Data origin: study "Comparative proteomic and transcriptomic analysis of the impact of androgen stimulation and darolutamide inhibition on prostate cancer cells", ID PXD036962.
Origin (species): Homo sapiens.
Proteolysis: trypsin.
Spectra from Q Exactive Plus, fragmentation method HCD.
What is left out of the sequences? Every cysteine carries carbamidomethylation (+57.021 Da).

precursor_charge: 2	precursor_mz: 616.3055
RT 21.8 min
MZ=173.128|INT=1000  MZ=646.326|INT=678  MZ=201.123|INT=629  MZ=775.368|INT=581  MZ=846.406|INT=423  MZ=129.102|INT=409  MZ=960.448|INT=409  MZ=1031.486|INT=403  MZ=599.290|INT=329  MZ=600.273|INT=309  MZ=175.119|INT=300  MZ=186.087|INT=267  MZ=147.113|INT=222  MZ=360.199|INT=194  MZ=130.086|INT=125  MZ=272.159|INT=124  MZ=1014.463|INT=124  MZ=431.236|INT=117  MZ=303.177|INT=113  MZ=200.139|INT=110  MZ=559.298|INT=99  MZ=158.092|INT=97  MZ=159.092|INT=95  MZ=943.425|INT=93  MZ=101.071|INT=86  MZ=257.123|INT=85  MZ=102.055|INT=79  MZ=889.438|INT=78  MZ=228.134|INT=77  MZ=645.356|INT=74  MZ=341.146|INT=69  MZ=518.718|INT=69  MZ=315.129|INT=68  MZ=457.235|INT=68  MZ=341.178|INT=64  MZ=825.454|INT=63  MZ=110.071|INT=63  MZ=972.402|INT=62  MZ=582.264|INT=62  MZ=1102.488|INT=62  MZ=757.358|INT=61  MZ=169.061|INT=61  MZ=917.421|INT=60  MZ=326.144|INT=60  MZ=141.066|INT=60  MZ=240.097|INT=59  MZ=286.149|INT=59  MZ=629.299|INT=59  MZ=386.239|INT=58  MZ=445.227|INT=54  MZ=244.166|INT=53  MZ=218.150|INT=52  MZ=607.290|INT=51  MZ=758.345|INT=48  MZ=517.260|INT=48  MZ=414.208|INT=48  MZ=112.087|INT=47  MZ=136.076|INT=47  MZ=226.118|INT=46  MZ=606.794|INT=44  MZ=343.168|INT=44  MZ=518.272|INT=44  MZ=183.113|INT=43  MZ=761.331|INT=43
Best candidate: SLANAESQQQR
Confidence in the match: 99%
Mods: none
Precursor mass error: +0.9 ppm
Cleavages seen: 9 of 10
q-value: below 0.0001
Taxon: Homo sapiens
Stretches of unproven order: S1-L2
Interpreted peaks:
MZ=173.128|INT=1000 [a2+]  MZ=646.326|INT=678 [y5+]  MZ=201.123|INT=629 [b2+]  MZ=775.368|INT=581 [y6+]  MZ=846.406|INT=423 [y7+]  MZ=129.102|INT=409 [?]  MZ=960.448|INT=409 [y8+]  MZ=1031.486|INT=403 [y9+]  MZ=599.290|INT=329 [?]  MZ=600.273|INT=309 [?]  MZ=175.119|INT=300 [y1+]  MZ=186.087|INT=267 [int. AN]  MZ=147.113|INT=222 [?]  MZ=360.199|INT=194 [?]  MZ=130.086|INT=125 [?]  MZ=272.159|INT=124 [b3+]  MZ=1014.463|INT=124 [y9-NH3+]  MZ=431.236|INT=117 [y3+]  MZ=303.177|INT=113 [y2+]  MZ=200.139|INT=110 [?]  MZ=559.298|INT=99 [y4+]  MZ=158.092|INT=97 [y1-NH3+]  MZ=159.092|INT=95 [?]  MZ=943.425|INT=93 [y8-NH3+]  MZ=101.071|INT=86 [Imm-Q]  MZ=257.123|INT=85 [int. QQ]  MZ=102.055|INT=79 [Imm-E]  MZ=889.438|INT=78 [?]  MZ=228.134|INT=77 [?]  MZ=645.356|INT=74 [?]  MZ=341.146|INT=69 [?]  MZ=518.718|INT=69 [?]  MZ=315.129|INT=68 [int. NAE]  MZ=457.235|INT=68 [b5+]  MZ=341.178|INT=64 [?]  MZ=825.454|INT=63 [?]  MZ=110.071|INT=63 [?]  MZ=972.402|INT=62 [?]  MZ=582.264|INT=62 [?]  MZ=1102.488|INT=62 [?]  MZ=757.358|INT=61 [y6-H2O+]  MZ=169.061|INT=61 [?]  MZ=917.421|INT=60 [?]  MZ=326.144|INT=60 [?]  MZ=141.066|INT=60 [?]  MZ=240.097|INT=59 [?]  MZ=286.149|INT=59 [y2-NH3+]  MZ=629.299|INT=59 [y5-NH3+]  MZ=386.239|INT=58 [?]  MZ=445.227|INT=54 [?]  MZ=244.166|INT=53 [a3+]  MZ=218.150|INT=52 [?]  MZ=607.290|INT=51 [?]  MZ=758.345|INT=48 [y6-NH3+]  MZ=517.260|INT=48 [?]  MZ=414.208|INT=48 [y3-NH3+]  MZ=112.087|INT=47 [Imm-R-NH3]  MZ=136.076|INT=47 [?]  MZ=226.118|INT=46 [?]  MZ=606.794|INT=44 [?]  MZ=343.168|INT=44 [?]  MZ=518.272|INT=44 [?]  MZ=183.113|INT=43 [b2-H2O+]  MZ=761.331|INT=43 [?]